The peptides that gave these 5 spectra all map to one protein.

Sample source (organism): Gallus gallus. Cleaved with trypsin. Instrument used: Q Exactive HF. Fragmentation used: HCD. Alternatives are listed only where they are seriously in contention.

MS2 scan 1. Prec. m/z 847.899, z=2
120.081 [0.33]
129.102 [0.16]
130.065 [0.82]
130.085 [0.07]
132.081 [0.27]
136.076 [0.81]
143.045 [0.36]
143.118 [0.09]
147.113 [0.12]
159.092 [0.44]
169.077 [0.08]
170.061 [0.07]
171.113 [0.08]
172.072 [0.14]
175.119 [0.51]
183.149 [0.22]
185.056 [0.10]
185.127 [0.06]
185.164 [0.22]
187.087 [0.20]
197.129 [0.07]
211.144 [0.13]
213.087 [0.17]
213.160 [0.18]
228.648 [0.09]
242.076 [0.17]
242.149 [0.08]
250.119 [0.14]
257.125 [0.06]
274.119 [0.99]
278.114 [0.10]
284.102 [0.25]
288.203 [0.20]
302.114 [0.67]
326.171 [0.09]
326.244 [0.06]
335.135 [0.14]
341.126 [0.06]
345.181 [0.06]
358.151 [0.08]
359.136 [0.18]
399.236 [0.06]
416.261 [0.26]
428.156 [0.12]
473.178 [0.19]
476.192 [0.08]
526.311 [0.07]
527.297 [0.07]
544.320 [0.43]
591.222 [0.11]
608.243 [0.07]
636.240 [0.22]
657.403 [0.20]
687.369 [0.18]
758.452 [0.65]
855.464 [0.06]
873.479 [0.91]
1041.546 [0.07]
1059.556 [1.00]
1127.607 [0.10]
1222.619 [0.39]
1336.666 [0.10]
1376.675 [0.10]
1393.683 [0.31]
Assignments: {"175.119": "y1", "288.203": "y2", "416.261": "y3", "544.320": "y4", "657.403": "y5", "758.452": "y6", "873.479": "y7", "1059.556": "y8", "1222.619": "y9", "1336.666": "y10", "1393.683": "y11", "302.114": "b2", "359.136": "b3", "473.178": "b4", "636.240": "b5", "399.236": "y3-NH3", "526.311": "y4-H2O", "527.297": "y4-NH3", "855.464": "y7-H2O", "1041.546": "y8-H2O", "284.102": "b2-H2O", "341.126": "b3-H2O", "274.119": "a2", "608.243": "a5", "172.072": "int GN", "242.149": "int IQ", "250.119": "int NY-CO", "257.125": "int QQ", "278.114": "int NY", "335.135": "int GNY", "358.151": "int WGN", "136.076": "Y immonium", "159.092": "W immonium"}
Candidate: DWGNYWDTIQQLR - 99%

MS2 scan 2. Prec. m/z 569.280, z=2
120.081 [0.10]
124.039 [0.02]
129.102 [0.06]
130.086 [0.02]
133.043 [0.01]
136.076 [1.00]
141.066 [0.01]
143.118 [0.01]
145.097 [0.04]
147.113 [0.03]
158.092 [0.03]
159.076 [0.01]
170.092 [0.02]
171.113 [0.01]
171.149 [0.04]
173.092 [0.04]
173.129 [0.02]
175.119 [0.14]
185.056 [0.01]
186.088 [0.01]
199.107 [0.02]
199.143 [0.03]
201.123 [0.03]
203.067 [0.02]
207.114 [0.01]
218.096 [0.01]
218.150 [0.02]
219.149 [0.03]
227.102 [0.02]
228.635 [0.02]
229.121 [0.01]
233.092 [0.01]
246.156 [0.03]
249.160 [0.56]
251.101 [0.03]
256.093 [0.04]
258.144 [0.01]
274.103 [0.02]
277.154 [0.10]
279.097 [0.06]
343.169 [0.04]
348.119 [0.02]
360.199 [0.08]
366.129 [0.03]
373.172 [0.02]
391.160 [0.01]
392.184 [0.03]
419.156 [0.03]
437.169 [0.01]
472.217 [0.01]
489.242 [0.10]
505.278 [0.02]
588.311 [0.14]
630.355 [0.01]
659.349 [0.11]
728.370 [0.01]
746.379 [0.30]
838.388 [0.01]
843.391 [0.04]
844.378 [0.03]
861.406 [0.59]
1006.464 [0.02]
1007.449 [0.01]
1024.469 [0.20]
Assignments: {"175.119": "y1", "246.156": "y2", "360.199": "y3", "489.242": "y4", "588.311": "y5", "659.349": "y6", "746.379": "y7", "861.406": "y8", "1024.469": "y9", "277.154": "b2", "392.184": "b3", "158.092": "y1-NH3", "343.169": "y3-NH3", "472.217": "y4-NH3", "728.370": "y7-H2O", "843.391": "y8-H2O", "844.378": "y8-NH3", "1006.464": "y9-H2O", "1007.449": "y9-NH3", "249.160": "a2", "141.066": "int SA-H2O", "143.118": "int AV-CO", "159.076": "int SA", "171.113": "int AV", "185.056": "int DS-H2O", "186.088": "int NA", "203.067": "int DS", "251.101": "int YD-CO", "256.093": "int DSA-H2O", "258.144": "int SAV", "274.103": "int DSA", "279.097": "int YD", "348.119": "int YDS-H2O", "366.129": "int YDS", "373.172": "int DSAV", "437.169": "int YDSA", "136.076": "Y immonium"}
Candidate: IYDSAVENAR - 99%

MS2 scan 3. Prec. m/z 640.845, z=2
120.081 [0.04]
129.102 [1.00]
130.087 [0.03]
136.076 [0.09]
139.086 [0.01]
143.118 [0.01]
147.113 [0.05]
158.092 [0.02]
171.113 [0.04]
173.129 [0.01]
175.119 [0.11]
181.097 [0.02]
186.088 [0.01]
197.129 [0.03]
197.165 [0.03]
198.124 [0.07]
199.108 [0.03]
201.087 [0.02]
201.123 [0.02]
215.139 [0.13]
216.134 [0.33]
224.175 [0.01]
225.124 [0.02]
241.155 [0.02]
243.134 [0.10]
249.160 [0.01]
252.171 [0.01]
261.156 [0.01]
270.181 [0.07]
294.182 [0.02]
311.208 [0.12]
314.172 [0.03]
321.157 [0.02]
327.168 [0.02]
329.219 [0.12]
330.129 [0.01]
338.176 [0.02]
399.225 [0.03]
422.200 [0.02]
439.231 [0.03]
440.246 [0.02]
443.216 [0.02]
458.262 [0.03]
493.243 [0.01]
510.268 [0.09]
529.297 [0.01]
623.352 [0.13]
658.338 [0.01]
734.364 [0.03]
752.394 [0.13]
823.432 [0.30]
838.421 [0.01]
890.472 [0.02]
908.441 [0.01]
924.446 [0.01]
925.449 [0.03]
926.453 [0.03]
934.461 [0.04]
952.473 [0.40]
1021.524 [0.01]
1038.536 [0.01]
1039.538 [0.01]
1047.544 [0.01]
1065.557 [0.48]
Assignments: {"175.119": "y1", "439.231": "y3", "510.268": "y4", "623.352": "y5", "752.394": "y6", "823.432": "y7", "952.473": "y8", "1065.557": "y9", "216.134": "b2", "329.219": "b3", "458.262": "b4", "529.297": "b5", "658.338": "b6", "158.092": "y1-NH3", "321.157": "y2-NH3", "422.200": "y3-NH3", "493.243": "y4-NH3", "934.461": "y8-H2O", "1047.544": "y9-H2O", "198.124": "b2-H2O", "199.108": "b2-NH3", "311.208": "b3-H2O", "440.246": "b4-H2O", "201.087": "int EA", "215.139": "int LE-CO", "225.124": "int LE-H2O", "243.134": "int LE", "314.172": "int LEA", "330.129": "int EAE", "443.216": "int LEAE", "136.076": "Y immonium"}
Candidate: SKLEAEIATYR - 99%

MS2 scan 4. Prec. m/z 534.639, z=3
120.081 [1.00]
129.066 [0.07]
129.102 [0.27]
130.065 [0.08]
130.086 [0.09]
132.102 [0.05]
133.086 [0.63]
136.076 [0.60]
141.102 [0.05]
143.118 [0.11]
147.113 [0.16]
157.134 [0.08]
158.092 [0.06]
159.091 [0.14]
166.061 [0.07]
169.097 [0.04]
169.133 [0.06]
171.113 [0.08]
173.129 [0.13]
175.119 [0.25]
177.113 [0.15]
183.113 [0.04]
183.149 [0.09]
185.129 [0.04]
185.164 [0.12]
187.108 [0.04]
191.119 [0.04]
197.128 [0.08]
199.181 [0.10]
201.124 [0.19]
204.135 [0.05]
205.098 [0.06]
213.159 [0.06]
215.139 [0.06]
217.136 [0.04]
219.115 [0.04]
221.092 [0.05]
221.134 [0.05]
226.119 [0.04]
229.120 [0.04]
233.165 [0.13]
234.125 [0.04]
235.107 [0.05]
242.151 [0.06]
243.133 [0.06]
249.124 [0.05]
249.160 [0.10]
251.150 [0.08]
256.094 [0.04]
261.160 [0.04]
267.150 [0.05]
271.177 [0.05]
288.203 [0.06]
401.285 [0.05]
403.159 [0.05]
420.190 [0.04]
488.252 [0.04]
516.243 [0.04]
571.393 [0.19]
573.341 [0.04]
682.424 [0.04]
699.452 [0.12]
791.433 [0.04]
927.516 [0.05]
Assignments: {"175.119": "y1", "288.203": "y2", "401.285": "y3", "571.393": "y5", "699.452": "y6", "221.092": "b2", "420.190": "b4", "158.092": "y1-NH3", "271.177": "y2-NH3", "682.424": "y6-NH3", "403.159": "b4-NH3", "516.243": "b5-NH3", "136.076": "Y immonium"}
Candidate: YGAQLEQLQGLILR - 99%

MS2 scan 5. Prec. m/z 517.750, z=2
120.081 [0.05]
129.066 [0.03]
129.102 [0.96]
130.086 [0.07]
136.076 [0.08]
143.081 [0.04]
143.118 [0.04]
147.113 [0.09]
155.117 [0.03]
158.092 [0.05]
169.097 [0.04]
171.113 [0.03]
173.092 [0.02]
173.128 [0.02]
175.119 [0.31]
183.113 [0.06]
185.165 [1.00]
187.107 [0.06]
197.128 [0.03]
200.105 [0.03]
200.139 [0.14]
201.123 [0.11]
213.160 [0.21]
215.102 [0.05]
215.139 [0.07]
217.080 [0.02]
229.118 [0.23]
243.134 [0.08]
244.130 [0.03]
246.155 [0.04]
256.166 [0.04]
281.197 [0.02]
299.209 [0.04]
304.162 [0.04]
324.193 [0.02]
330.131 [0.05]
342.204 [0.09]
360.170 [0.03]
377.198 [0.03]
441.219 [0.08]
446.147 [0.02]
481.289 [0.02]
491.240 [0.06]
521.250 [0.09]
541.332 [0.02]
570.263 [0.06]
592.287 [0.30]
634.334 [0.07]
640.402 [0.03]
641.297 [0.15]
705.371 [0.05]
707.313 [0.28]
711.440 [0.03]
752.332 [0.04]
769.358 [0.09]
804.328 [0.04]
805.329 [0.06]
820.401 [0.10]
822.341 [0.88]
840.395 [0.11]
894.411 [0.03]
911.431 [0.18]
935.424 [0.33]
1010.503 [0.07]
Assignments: {"175.119": "y1", "246.155": "y2", "377.198": "y3", "491.240": "y4", "592.287": "y5", "707.313": "y6", "822.341": "y7", "935.424": "y8", "213.160": "b2", "158.092": "y1-NH3", "360.170": "y3-NH3", "804.328": "y7-H2O", "185.165": "a2", "201.123": "int LD-CO", "217.080": "int DT", "229.118": "int LD"}
Candidate: VLDDTNMAR - 99%

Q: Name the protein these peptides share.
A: Keratin 18 (KRT18, A0A8V1A2T7).

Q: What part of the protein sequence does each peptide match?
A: DWGNYWDTIQQLR (126-138), IYDSAVENAR (141-150), VLDDTNMAR (189-197), YGAQLEQLQGLILR (332-345), SKLEAEIATYR (372-382).

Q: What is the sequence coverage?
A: They cover 57 of 429 residues (13%).